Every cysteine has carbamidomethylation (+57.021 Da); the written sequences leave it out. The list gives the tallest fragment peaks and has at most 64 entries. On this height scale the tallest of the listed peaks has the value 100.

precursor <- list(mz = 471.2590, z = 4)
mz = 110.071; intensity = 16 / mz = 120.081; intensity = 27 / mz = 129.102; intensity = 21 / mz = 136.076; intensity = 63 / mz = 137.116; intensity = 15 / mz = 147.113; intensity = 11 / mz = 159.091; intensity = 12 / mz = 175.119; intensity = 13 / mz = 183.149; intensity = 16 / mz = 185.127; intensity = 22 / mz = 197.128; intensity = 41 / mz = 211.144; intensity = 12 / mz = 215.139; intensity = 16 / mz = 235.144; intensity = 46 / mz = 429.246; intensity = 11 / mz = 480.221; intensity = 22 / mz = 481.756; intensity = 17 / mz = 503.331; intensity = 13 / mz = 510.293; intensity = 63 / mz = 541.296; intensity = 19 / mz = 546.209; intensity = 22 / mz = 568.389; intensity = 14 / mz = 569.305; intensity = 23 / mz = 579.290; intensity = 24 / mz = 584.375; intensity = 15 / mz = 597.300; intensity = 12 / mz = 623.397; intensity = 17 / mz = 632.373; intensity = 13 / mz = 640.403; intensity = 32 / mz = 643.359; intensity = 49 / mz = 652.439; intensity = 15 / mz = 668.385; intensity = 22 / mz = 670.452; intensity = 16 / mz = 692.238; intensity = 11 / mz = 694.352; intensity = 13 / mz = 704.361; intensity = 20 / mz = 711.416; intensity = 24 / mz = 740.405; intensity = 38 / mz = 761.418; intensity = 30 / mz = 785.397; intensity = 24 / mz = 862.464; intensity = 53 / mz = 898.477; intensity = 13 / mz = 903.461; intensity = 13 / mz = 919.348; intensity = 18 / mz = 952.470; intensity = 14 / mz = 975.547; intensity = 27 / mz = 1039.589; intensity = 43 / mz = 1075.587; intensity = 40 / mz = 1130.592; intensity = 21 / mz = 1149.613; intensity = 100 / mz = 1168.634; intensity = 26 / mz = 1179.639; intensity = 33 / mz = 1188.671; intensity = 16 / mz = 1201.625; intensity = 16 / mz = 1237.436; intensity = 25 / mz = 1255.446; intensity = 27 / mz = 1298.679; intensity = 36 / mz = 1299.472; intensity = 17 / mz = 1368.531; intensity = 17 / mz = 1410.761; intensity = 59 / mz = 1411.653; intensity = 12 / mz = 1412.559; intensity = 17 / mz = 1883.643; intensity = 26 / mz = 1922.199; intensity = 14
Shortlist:
* SVHSSVPLLNSK[Label:13C(6)15N(2)]DPIDR[Label:13C(6)15N(4)] (strong)
Elemental formula: C68[13C]12H134N18[15N]6O27
Calculated mass: 1881.0075 Da
Error: -0.3 ppm
Intensity explained: 21%
Protein match: Acetyl-CoA carboxylase 1 (ACACA, Q13085)
Position in protein: 1905-1921
Protein's organism: Homo sapiens
Measured neutral mass: 1881.007 Da
Residues the ladder does not order: S1-V6, N10-D13, P14-D16
Marked peaks:
mz,ion
110.07,H immonium
185.13,y1
429.25,y11(3+)
480.22,b5-18
481.76,y8(2+)
510.29,y4
569.31,a6
579.29,b6-18
597.30,b6
643.36,y11(2+)
694.35,b7
1075.59,y9
1188.67,y10

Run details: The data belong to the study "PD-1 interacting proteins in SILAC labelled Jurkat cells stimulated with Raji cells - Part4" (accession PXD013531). Sampled organism(s): Homo sapiens. Sample details: strain: Jurkat T cells with heavy-labelled Raji B cells; material: PD-1-OST affinity-purified complexes from cell lysate; extract: Strep-Tactin affinity purification. The peptides result from digestion with trypsin. Spectra from Orbitrap Fusion Lumos. The peak lists were processed by MaxQuant, which moves fragments of known charge to their 1+ m/z.